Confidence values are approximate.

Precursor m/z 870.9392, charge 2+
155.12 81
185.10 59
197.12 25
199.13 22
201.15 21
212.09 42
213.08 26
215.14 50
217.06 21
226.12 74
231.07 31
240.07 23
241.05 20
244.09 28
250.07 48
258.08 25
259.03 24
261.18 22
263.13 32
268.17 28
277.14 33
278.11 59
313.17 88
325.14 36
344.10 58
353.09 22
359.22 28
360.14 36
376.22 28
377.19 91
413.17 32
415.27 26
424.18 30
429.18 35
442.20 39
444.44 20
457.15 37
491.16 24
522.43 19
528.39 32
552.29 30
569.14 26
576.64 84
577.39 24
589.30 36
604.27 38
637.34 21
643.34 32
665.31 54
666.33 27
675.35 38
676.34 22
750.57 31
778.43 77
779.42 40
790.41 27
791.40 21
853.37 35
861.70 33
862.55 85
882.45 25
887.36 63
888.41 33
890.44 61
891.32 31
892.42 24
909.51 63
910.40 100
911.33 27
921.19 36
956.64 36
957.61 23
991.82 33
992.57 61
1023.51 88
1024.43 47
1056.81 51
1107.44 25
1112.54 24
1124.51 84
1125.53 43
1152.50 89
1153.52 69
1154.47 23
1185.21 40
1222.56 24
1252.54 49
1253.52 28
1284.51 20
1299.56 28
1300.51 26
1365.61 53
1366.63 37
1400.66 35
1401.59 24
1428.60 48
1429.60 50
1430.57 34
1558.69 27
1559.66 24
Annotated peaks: {"155.12": "y1", "226.12": "y2", "313.17": "y3", "325.14": "a3", "353.09": "b3", "424.18": "b4", "442.20": "y4", "552.29": "b5", "589.30": "y5", "637.34": "a6", "665.31": "b6", "666.33": "b6 isotope", "778.43": "b7", "779.42": "b7 isotope", "861.70": "p-H2O^2+", "909.51": "b8", "1023.51": "b9", "1024.43": "b9 isotope", "1152.50": "b10", "1153.52": "b10 isotope", "1299.56": "b11", "1300.51": "b11 isotope", "1428.60": "b12", "1429.60": "b12 isotope", "1558.69": "a14"}
Likeliest peptide: R(+10.01)GEAQLLMNEFESAK(+8.01), probability 99%
Modified residues: a heavy SILAC label on R1 and a heavy SILAC label on K15 | Elemental formula: C61[13C]12H119N15[15N]6O25S | Calculated monoisotopic mass: 1739.8631 Da | Error: +0.4 ppm | Intensity explained: 31% | Backbone bonds with an ion: 12 of 14 | Organism: Homo sapiens | Order not shown by the fragments: R1-E3

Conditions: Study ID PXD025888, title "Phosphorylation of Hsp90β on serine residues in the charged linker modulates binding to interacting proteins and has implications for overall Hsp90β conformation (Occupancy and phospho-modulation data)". The material is from Homo sapiens. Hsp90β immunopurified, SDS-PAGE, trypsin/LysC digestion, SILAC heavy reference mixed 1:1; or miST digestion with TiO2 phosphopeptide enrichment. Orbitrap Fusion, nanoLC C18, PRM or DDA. MS instrument: Orbitrap Fusion. Expect fragment mass errors of up to 0.5 m/z.